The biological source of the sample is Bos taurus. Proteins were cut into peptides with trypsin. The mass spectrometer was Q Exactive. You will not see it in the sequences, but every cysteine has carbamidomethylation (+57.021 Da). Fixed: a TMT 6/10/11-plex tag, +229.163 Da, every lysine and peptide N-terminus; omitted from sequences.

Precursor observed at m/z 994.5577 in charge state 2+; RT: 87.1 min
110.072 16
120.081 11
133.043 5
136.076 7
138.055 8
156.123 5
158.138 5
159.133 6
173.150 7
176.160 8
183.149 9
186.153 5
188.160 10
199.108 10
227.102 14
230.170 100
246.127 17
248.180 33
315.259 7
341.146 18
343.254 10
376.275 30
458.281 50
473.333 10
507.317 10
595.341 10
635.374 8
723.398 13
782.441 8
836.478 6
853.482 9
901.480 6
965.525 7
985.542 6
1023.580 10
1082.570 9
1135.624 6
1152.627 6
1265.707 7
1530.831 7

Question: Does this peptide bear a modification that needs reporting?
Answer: The answer is yes: deamidation on N2.

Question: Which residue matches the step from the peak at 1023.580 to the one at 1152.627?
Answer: The observed gap, 129.047, agrees with the residue mass of glutamate (E), 129.043.

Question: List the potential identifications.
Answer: LN[Deamidated]HQLEGLAFQMK
Reliability: very strong
Lower-ranked matches: none in contention

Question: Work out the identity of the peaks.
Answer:
ion	m/z
y1	376.28
y2	507.32
y3	635.37
y4	782.44
y5	853.48
y7	1023.58
y8	1152.63
y9	1265.71
y11	1530.83
b1	343.25
b2	458.28
b3	595.34
b4	723.40
b5	836.48
b6	965.53
b8	1135.62
a1	315.26
p-H2O^2	985.54
immonium H	110.07
immonium F	120.08
intact tag	230.17